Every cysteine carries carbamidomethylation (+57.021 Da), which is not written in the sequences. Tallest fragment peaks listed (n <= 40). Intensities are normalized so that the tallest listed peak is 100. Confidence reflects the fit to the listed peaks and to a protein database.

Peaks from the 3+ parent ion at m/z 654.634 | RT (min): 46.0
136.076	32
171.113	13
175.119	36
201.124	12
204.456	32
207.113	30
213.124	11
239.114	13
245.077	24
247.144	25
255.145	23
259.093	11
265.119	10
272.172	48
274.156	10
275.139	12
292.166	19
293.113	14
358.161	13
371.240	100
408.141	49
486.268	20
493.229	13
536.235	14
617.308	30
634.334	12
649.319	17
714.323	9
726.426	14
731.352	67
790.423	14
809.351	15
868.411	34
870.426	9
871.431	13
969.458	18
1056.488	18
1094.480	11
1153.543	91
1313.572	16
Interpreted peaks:
175.12 → y1
272.17 → y2
371.24 → y3
486.27 → y4
617.31 → y5
731.35 → y6
868.41 → y7
969.46 → y8
1056.49 → y9
1153.54 → y10
1313.57 → y11
292.17 → b2
536.24 → b4
649.32 → b5
809.35 → b6
1094.48 → b9
255.15 → y2-NH3
714.32 → y6-NH3
274.16 → b2-H2O
275.14 → b2-NH3
239.11 → TH internal
245.08 → ED internal
265.12 → YE-CO internal
293.11 → YE internal
358.16 → EDI internal
408.14 → YED internal
136.08 → immonium Y
Rank 1: KYEDICPSTHNMDVPR - 99%
Modifications: only the fixed ones | Formula: C82H128N24O28S2 | Calculated monoisotopic mass: 1960.8771 Da | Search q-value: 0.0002 | Neutral mass: 1960.880 Da | Order not fixed by the main ion series: K1-Y2, E3-D4

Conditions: Proteolysis was carried out with trypsin. Note that the instrument was Q Exactive.